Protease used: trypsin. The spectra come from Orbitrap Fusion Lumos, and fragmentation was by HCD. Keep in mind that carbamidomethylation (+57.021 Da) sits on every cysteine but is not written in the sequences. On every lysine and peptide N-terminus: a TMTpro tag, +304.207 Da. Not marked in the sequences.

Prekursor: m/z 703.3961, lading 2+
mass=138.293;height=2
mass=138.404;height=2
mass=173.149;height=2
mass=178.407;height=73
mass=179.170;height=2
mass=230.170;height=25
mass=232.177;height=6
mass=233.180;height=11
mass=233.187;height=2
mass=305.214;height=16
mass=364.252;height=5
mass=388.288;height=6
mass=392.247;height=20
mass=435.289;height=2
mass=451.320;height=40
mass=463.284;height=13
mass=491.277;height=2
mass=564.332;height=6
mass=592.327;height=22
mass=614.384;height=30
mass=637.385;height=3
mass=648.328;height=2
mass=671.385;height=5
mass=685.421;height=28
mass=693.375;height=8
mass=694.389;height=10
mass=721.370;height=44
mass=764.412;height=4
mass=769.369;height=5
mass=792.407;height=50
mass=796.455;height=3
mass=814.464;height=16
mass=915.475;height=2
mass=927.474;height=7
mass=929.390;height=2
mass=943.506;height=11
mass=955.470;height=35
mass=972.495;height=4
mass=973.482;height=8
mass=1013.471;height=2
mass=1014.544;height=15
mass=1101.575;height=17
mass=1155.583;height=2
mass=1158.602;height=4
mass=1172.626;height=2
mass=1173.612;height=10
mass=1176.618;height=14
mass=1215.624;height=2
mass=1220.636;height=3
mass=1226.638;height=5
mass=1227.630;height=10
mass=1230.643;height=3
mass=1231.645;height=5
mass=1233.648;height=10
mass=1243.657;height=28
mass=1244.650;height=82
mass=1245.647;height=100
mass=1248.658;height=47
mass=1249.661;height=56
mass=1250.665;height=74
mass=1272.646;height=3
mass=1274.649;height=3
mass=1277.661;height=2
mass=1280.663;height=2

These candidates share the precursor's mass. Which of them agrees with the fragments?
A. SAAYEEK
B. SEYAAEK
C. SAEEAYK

C = SAEEAYK.

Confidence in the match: 0.99
Peaks accounted for: 305.214 -> tag ion; 364.252 -> a1; 392.247 -> b1; 435.289 -> a2; 451.320 -> y1; 463.284 -> b2; 564.332 -> a3; 592.327 -> b3; 614.384 -> y2; 685.421 -> y3; 693.375 -> a4; 694.389 -> p-18^2+; 721.370 -> b4; 764.412 -> a5; 792.407 -> b5; 796.455 -> y4-18; 814.464 -> y4; 927.474 -> a6; 943.506 -> y5; 955.470 -> b6; 1014.544 -> y6